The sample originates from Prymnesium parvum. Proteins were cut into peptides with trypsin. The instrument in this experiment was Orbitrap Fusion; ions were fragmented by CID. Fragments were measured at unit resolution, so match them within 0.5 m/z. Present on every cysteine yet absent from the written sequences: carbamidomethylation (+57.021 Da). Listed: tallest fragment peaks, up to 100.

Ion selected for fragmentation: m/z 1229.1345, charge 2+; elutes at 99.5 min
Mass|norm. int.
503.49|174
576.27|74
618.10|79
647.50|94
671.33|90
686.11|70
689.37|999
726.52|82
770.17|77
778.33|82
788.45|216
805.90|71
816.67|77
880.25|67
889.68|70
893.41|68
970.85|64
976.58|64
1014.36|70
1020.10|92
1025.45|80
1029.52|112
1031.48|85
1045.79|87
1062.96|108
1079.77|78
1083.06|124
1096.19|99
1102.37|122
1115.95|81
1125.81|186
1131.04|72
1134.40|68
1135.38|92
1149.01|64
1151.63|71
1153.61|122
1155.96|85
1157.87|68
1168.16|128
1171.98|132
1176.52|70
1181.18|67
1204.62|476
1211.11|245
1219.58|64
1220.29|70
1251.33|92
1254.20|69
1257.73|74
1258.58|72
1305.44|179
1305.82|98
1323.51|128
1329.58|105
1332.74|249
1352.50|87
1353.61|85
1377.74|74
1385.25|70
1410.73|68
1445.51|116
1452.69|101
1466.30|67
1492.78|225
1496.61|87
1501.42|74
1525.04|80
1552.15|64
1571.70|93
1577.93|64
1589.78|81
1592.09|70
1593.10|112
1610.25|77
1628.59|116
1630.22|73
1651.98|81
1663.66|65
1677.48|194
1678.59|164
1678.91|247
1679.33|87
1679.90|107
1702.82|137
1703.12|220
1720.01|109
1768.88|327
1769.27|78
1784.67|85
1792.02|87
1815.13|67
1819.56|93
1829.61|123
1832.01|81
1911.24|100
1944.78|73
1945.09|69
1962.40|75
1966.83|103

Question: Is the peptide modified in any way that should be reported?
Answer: No.

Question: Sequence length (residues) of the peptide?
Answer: It has 23 residues.

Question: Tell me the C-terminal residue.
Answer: Lysine (K).

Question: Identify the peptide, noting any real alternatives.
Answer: ENGVLLEGSLLKPSMTVPGVECK - 0.99

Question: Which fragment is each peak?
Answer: y6-H2O 671.33, y6 689.37, y7 788.45, y8 889.68, y19^2 1029.52, b11 1125.81, y11 1204.62, precursor-H2O^2 1220.29, y12 1332.74, b16-H2O 1651.98, y16 1703.12, b17 1768.88, y17 1832.01, y18 1945.09

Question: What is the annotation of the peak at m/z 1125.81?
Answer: The peak at m/z 1125.81 is the ion b11, which here means the first 11 residues (ENGVLLEGSLL), charge 1+.